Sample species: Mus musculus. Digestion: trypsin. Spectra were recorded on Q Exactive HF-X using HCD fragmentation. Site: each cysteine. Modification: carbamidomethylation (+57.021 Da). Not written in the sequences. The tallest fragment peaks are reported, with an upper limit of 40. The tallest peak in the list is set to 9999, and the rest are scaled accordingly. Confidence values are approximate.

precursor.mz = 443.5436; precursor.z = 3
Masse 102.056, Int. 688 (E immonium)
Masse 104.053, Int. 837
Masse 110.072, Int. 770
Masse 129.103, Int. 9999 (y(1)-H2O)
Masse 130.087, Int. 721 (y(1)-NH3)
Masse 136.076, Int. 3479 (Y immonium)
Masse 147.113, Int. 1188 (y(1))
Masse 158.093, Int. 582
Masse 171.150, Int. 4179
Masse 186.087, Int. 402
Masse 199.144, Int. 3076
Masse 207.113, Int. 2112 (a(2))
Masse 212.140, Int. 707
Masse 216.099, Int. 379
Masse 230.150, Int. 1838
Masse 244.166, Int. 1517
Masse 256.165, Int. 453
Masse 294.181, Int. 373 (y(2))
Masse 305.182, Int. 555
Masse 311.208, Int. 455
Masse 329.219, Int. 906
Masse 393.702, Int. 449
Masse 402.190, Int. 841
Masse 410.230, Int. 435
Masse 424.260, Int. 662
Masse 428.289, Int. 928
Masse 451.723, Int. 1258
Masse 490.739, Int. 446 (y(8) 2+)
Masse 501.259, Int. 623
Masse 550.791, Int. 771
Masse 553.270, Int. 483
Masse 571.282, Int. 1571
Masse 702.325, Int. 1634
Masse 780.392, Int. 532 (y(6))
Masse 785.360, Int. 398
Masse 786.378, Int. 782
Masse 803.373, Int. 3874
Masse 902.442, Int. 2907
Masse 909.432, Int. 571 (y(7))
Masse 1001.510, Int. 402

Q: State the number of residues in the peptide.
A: 11 residues.

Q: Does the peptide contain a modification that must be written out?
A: Negative.

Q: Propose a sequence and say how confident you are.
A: AYNAEDNEKFK (confident, 99%)
Apparently also in the isolation window: TKVVVTMEHSAK, 3+, precursor 443.91. Ions: 230.150 = b(2), 305.182 = y(3), 329.219 = b(3), 428.289 = b(4), 571.282 = y(5), 702.325 = y(6), 803.373 = y(7), 902.442 = y(8), 1001.510 = y(9)